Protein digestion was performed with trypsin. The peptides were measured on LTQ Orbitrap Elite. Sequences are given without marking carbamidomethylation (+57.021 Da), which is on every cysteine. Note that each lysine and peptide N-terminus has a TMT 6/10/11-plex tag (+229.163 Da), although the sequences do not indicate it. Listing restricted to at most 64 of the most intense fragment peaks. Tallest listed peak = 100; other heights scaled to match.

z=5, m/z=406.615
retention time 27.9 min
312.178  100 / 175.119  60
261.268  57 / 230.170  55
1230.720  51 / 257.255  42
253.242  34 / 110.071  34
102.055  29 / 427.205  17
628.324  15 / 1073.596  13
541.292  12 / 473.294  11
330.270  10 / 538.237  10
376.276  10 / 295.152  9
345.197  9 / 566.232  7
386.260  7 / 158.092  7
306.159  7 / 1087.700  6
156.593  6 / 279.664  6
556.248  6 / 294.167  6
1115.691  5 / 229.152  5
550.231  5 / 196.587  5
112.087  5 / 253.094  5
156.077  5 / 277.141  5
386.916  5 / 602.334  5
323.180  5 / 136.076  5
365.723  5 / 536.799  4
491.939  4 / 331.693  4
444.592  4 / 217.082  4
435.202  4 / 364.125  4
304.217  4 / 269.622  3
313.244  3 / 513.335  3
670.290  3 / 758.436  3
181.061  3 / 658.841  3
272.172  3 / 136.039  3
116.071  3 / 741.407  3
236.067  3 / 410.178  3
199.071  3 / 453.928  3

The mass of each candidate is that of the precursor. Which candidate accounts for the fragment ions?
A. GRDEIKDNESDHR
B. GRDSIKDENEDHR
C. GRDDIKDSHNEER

B. Matched b and y fragment ions: 5 for A, 13 for B and 2 for C.

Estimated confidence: firm
What each peak is: 312.178 [y2]; 175.119 [y1]; 230.170 [tag ion]; 1230.720 [b7]; 110.071 [Imm-H]; 102.055 [Imm-E]; 427.205 [y3]; 628.324 [b4-NH3]; 541.292 [b3-NH3]; 473.294 [internal KD]; 538.237 [y4-H2O]; 295.152 [y2-NH3]; 158.092 [y1-NH3]; 1087.700 [a6]; 156.593 [y2 2+]; 279.664 [b3 2+]; 556.248 [y4]; 294.167 [y2-H2O]; 1115.691 [b6]; 112.087 [Imm-R-NH3]; 253.094 [internal DH]; 602.334 [internal KDE]; 323.180 [b4 2+]; 491.939 [b9 3+]; 269.622 [y4-H2O 2+]; 670.290 [y5]; 758.436 [b5]; 741.407 [b5-NH3]; 410.178 [y3-NH3]; 453.928 [b8 3+]